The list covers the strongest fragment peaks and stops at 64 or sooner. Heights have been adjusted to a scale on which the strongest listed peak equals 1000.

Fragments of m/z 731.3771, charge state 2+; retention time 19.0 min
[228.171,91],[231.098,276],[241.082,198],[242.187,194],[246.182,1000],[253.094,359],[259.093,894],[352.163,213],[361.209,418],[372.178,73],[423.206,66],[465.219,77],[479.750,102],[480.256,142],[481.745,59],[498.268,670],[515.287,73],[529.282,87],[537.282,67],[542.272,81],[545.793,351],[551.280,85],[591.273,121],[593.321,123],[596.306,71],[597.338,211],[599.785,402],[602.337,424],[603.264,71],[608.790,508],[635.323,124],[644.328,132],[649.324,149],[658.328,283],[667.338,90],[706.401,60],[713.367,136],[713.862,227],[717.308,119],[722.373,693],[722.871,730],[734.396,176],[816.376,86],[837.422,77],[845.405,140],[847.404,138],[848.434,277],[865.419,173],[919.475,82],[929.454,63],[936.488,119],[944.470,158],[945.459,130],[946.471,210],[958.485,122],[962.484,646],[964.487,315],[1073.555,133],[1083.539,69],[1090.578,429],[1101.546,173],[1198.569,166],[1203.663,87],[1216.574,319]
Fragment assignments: 246.182 [y2 +VK] | 361.209 [y3 +D] | 498.268 [y4 +H] | 597.338 [y5 +V] | 734.396 [y6 +H] | 848.434 [y7 +N] | 962.484 [y8 +N] | 481.745 [y8(2+)] | 1090.578 [y9 +K] | 545.793 [y9(2+)] | 1203.663 [y10 +I] | 602.337 [y10(2+)] | 259.093 [b2 +EE] | 372.178 [b3 +I] | 865.419 [b7] | 964.487 [b8 +V] | 1101.546 [b9 +H] | 551.280 [b9(2+)] | 1216.574 [b10 +D] | 608.790 [b10(2+)] | 658.328 [b11(2+) +V] | 228.171 [y2-H2O] | 480.256 [y4-H2O] | 944.470 [y8-H2O] | 945.459 [y8-NH3] | 1073.555 [y9-NH3] | 537.282 [y9-NH3(2+)] | 241.082 [b2-H2O] | 596.306 [b5-H2O] | 847.404 [b7-H2O] | 946.471 [b8-H2O] | 1083.539 [b9-H2O] | 542.272 [b9-H2O(2+)] | 1198.569 [b10-H2O] | 599.785 [b10-H2O(2+)] | 649.324 [b11-H2O(2+)] | 231.098 [a2] | 837.422 [a7] | 936.488 [a8] | 722.373 [parent-H2O(2+)] | 722.871 [parent-NH3(2+)] | 242.187 [int. IK] | 253.094 [int. HD] | 352.163 [int. VHD] | 465.219 [int. NNHV]
Plausible peptides:
* EEIKNNHVHDVK (0.99)
PTMs: none | Mass error: +1.7 ppm | Backbone bonds with an ion: 10 of 11 | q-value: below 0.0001 | Measured neutral mass: 1460.740 Da

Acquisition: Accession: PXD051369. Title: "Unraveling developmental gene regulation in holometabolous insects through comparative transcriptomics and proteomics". Taxonomy: Bombyx mori. For digestion, trypsin was used. The spectra come from Orbitrap Exploris 480, and fragmentation was by HCD.